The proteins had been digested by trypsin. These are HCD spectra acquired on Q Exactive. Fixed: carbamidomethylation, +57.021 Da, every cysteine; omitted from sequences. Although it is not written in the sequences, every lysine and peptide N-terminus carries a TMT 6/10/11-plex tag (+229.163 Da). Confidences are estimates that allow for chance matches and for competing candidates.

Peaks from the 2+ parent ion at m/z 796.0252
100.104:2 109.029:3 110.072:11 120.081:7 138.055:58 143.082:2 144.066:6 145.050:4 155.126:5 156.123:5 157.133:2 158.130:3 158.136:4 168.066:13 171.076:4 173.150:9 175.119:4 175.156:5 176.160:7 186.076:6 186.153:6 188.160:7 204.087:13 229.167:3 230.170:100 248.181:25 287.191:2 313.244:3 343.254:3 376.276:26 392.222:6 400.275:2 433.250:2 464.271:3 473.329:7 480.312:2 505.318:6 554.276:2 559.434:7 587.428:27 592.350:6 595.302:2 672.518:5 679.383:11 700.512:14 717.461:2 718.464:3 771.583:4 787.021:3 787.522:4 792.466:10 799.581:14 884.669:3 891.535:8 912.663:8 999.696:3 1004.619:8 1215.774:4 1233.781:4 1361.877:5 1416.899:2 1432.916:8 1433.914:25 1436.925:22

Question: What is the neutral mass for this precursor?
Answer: Evaluating 2 × (m/z − 1.00728) gives 1590.036 Da.

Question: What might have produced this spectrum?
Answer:
  KLVLSSEK - very strong, 99%

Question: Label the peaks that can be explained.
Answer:
| m/z | ion |
|---|---|
| 376.276 | y1 |
| 505.318 | y2 |
| 592.350 | y3 |
| 679.383 | y4 |
| 792.466 | y5 |
| 891.535 | y6 |
| 1004.619 | y7 |
| 587.428 | b1 |
| 700.512 | b2 |
| 799.581 | b3 |
| 912.663 | b4 |
| 999.696 | b5 |
| 1215.774 | b7 |
| 559.434 | a1 |
| 672.518 | a2 |
| 771.583 | a3 |
| 884.669 | a4 |
| 787.021 | precursor-18(2+) |
| 230.170 | intact tag |
| 787.522 | precursor-18(2+) isotope |

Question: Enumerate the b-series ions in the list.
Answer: b1, b2, b3, b4, b5 and b7.

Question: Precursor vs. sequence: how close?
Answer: +2.1 ppm, based on a calculated m/z of 796.0235.